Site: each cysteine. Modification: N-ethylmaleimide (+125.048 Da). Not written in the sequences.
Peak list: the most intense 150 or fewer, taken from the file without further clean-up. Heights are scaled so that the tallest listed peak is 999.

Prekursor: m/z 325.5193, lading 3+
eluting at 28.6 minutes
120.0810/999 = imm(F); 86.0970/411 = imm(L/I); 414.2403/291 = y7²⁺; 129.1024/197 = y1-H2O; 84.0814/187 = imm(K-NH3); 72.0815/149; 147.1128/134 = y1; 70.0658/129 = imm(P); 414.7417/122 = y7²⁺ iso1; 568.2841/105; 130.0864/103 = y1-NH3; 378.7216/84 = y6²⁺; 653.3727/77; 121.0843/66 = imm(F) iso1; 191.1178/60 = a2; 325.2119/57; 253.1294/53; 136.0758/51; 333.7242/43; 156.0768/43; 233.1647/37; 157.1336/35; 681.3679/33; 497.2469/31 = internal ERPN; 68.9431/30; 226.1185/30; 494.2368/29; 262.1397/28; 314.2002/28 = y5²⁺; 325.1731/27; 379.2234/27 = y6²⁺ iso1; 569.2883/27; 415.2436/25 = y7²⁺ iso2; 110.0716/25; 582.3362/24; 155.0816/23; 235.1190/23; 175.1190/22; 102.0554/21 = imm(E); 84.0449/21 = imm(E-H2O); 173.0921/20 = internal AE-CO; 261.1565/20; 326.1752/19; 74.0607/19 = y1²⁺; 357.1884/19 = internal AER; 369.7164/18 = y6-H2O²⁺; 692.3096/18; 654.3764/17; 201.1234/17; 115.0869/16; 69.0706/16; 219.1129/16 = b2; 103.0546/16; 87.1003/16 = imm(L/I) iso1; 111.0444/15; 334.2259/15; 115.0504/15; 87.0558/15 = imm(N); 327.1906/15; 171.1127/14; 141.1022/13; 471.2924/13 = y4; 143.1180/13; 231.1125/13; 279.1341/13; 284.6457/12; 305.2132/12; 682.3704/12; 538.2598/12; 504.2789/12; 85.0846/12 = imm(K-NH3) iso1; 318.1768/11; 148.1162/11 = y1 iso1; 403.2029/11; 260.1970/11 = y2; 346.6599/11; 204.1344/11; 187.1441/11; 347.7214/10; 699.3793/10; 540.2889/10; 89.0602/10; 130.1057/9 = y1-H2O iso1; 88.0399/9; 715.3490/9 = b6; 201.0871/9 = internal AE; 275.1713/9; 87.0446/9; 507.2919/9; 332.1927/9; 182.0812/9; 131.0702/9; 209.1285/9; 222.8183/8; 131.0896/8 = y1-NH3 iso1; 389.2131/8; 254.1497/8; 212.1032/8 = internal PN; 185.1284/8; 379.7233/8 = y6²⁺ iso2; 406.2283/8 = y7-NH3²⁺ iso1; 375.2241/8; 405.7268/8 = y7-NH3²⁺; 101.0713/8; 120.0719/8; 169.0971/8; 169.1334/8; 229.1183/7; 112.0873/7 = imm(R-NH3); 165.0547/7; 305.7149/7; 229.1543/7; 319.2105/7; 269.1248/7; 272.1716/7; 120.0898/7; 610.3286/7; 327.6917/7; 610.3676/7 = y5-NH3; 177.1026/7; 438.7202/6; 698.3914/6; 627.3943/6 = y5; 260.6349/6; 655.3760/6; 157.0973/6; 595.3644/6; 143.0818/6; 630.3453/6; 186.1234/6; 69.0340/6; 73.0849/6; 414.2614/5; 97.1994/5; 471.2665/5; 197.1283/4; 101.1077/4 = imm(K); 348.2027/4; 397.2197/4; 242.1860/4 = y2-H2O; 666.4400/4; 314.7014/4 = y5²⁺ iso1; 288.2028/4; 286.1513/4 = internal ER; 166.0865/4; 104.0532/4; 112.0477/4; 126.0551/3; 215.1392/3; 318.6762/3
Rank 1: FAERPNIK (99%)
PTMs: none; Chemical formula: C44H71N13O12; Theoretical neutral mass: 973.5345 Da; Matched intensity: 65%; Cleavages seen: 6 of 7; Order not shown by the fragments: P5-N6

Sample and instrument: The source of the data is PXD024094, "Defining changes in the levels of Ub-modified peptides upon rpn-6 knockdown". Species sampled: Caenorhabditis elegans. Sample details: material: whole worms; genotype: wild type; time: day 5 of adulthood; extract: diGly (K-ε-GG) peptide enrichment; treatment: vector RNAi (control). Enzyme: trypsin. Instrument = Q Exactive HF; fragmentation = HCD.